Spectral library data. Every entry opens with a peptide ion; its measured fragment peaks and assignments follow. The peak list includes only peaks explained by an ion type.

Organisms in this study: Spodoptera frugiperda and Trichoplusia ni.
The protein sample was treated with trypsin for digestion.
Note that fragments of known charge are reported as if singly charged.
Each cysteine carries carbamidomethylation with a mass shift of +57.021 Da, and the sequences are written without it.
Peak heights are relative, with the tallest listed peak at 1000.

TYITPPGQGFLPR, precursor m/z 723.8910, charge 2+
    (215.14,48) IT internal
    (237.12,191) a2
    (265.12,193) b2
    (272.17,16) y2
    (378.20,45) b3
    (461.24,12) b4-H2O
    (479.25,29) b4
    (589.35,21) y5
    (774.43,38) y7
    (871.48,226) y8
    (951.51,40) y9-NH3
    (968.53,1000) y9
    (1069.58,231) y10
    (1182.67,106) y11
Est. probability: 99%

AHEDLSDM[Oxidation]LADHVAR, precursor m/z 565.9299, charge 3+
    (129.11,76) imm. R
    (175.12,226) y1
    (181.11,187) a2
    (209.10,1000) b2
    (241.64,140) y4^2+
    (245.08,114) ED internal
    (338.15,163) b3
    (345.22,154) y3
    (482.28,639) y4
    (597.31,632) y5
    (668.35,936) y6
    (768.32,431) b7
    (781.44,141) y7
    (915.37,156) b8
Est. probability: 99%